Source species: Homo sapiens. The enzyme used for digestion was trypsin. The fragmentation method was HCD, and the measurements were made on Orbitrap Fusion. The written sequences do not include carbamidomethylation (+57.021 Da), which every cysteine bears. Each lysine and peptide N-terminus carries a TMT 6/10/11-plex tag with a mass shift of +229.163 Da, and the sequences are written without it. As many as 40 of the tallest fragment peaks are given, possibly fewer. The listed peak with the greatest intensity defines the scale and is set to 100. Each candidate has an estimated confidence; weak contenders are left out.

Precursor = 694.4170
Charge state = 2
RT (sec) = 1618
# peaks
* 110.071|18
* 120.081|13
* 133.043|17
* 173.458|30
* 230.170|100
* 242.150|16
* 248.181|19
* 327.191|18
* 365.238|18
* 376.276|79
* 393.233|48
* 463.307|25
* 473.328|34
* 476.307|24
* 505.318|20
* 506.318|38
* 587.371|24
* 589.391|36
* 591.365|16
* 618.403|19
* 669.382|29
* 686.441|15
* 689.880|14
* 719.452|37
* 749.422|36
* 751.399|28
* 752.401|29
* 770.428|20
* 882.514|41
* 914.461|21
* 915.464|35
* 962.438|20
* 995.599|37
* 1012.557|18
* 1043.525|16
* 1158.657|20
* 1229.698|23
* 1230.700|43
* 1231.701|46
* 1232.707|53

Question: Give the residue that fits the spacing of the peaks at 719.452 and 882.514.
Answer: For a gap of 163.062, the match is tyrosine (Y), with residue mass 163.063.

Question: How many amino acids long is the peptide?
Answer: Peptide length = 7 residues.

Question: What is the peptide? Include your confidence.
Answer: YLYTLEK
How sure: 99%

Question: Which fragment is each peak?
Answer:
- y1, 376.28
- y2, 505.32
- y3, 618.40
- y4, 719.45
- y5, 882.51
- y6, 995.60
- b1, 393.23
- b2, 506.32
- b3, 669.38
- b4, 770.43
- b6, 1012.56
- a1, 365.24
- intact tag, 230.17

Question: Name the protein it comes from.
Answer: Dynein axonemal heavy chain 5 (DNAH5, Q8TE73), residues 347 to 353; number of other genes with the same peptide: 1.

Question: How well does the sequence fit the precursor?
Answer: theoretical_mz=694.4155; error=+2.2 ppm.

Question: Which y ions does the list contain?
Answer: y1, y2, y3, y4, y5 and y6.